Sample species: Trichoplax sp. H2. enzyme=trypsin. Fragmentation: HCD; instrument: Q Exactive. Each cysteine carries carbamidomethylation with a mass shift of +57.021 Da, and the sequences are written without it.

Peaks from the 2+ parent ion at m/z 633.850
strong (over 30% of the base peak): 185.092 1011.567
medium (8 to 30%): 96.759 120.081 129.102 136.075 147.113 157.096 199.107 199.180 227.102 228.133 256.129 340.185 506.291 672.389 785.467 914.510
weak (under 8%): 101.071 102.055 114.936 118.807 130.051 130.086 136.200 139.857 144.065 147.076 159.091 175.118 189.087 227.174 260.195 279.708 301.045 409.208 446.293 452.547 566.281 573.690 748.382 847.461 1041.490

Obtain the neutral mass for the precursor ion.
Evaluating 2 × (m/z − 1.00728) gives 1265.685 Da.

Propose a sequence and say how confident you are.
[Acetyl]-AAAPELPESIVK 99%

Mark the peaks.
| m/z | ion |
|---|---|
| 102.055 | E immonium |
| 129.102 | y1-H2O+ |
| 130.086 | y1-NH3+ |
| 147.113 | y1+ |
| 157.096 | a2+ |
| 185.092 | b2+ |
| 199.107 | int PE-CO |
| 227.102 | int PE |
| 228.133 | a3+ |
| 256.129 | b3+ |
| 340.185 | int PEL |
| 446.293 | y4+ |
| 506.291 | y9++ |
| 566.281 | int PELPE |
| 672.389 | y6+ |
| 785.467 | y7+ |
| 914.510 | y8+ |
| 1011.567 | y9+ |

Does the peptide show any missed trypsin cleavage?
No, none.

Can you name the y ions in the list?
y1, y4, y6, y7, y8 and y9.

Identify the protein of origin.
Fimbrin (TRIADDRAFT_59481, B3S5U7, Trichoplax adhaerens), residues 2 to 13.